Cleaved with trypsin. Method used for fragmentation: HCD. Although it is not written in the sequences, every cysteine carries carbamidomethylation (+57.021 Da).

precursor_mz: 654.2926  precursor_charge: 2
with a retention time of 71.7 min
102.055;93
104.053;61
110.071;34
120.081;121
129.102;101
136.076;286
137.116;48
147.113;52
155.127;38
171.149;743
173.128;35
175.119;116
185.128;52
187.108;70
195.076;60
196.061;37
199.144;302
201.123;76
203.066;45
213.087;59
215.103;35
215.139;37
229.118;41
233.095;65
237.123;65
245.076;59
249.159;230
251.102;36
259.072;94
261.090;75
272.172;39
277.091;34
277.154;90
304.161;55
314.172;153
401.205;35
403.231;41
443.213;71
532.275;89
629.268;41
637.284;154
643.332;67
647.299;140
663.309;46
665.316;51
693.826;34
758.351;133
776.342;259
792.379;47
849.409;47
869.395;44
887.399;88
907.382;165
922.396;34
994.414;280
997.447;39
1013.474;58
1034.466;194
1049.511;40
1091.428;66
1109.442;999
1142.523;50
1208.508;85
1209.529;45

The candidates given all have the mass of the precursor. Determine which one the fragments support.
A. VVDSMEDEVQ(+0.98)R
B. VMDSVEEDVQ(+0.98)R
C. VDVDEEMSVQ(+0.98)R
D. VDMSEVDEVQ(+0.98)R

Option A: VVDSMEDEVQ(+0.98)R. Matched b and y ions per candidate: 13 for A, 6 for B, 7 for C and 7 for D.

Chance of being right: 0.99
Ion assignments:
- y9+, 1109.442
- a2+, 171.149
- b2+, 199.144
- y8+, 994.414
- y6+, 776.342
- y7+, 907.382
- b3+, 314.172
- y5+, 647.299
- y1+, 175.119
- imm(E), 102.055
- y4+, 532.275
- y10+, 1208.508
- internal EV-CO, 201.123
- internal ME, 261.090
- internal VD-CO, 187.108
- y9-H2O+, 1091.428
- internal ME-CO, 233.095
- imm(M), 104.053
- internal ED, 245.076
- y2+, 304.161
- internal DS, 203.066
- internal EV, 229.118
- y3+, 403.231
- internal VD, 215.103
- b4+, 401.205